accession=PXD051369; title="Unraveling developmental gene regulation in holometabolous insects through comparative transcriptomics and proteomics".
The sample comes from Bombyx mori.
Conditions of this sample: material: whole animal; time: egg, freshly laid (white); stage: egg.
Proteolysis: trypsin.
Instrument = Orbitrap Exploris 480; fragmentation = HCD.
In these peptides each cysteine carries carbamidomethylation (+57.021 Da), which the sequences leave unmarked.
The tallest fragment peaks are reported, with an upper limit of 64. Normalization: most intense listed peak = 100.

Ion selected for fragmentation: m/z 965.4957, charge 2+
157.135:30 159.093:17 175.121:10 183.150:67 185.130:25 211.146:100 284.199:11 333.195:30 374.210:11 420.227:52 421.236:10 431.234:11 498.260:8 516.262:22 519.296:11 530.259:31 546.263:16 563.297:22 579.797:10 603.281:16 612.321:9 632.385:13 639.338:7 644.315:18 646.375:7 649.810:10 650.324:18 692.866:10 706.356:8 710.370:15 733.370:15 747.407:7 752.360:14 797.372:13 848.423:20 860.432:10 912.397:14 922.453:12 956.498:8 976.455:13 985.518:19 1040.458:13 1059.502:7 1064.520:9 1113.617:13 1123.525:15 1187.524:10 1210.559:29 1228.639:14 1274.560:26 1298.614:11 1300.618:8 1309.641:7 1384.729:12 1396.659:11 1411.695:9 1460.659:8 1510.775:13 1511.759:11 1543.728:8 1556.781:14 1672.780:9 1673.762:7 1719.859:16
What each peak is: 211.146: b2, 183.150: a2, 420.227: y3, 333.195: y2, 985.518: y8, 159.093: imm W, 1719.859: y15, 603.281: b6, 546.263: b5, 1228.639: y10, 1556.781: y14, 632.385: y5, 1510.775: b14, 1113.617: y9, 1384.729: y12, 374.210: b3, 431.234: b4, 1298.614: b12, 519.296: y4, 649.810: b12^2, 692.866: y12^2, 860.432: y15^2, 1064.520: b10-18, 1411.695: b13, 706.356: b13^2, 956.498: precursor-18^2, 747.407: y6
Ranking:
1) (+26.02)-IAYGDGVDKHTDLVSWK (80%)
Neutral mass: 1928.977 Da